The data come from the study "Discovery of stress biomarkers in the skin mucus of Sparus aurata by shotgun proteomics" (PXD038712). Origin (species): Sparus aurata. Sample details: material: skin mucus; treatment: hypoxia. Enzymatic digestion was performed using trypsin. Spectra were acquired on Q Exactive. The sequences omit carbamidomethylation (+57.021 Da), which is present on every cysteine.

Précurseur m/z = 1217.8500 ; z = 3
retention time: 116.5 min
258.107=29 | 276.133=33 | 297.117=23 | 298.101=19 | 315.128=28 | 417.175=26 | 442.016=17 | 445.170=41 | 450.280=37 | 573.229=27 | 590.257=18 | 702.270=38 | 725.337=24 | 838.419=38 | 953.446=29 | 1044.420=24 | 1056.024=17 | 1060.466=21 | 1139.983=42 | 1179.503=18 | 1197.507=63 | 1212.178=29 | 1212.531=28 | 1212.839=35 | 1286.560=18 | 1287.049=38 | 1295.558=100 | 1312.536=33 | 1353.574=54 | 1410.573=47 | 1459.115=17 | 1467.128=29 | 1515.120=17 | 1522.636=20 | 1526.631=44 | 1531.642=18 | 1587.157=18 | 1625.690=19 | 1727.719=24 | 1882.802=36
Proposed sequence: QADFQEIDDPVDCHVEQVDVDEDDICDRFK
Match confidence: near certain, 99%
Modifications: only the fixed ones
Theoretical neutral mass: 3650.5413 Da
Error: -3.6 ppm
From protein: Calpain-2 catalytic subunit (LOC115597147, A0A671YMV5)
Organism: Sparus aurata
Precursor neutral mass: 3650.528 Da
Order not fixed by the main ion series: Q1-D3, F4-Q5, P10-D12, C13-V15, E16-Q17, D19-V20, E22-D23, C26-D27, R28-K30
Assignments: y21^2+ 1295.56; y9 1197.51; y23^2+ 1410.57; y12 1526.63; y18^2+ 1139.98; b4-NH3 445.17; y6 838.42; b6-NH3 702.27; y21-NH3^2+ 1287.05; y3 450.28; y15 1882.80; y10 1312.54; internal FQ 276.13; internal QE 258.11; y24^2+ 1467.13; y7 953.45; prec-NH3^3+ 1212.18; b3 315.13; b5-NH3 573.23; b9-H2O 1044.42; y5 725.34; b3-H2O 297.12; y25-H2O^2+ 1522.64; y13 1625.69; b3-NH3 298.10; b5 590.26; y25^2+ 1531.64; y21-H2O^2+ 1286.56; y26-NH3^2+ 1587.16; y9-H2O 1179.50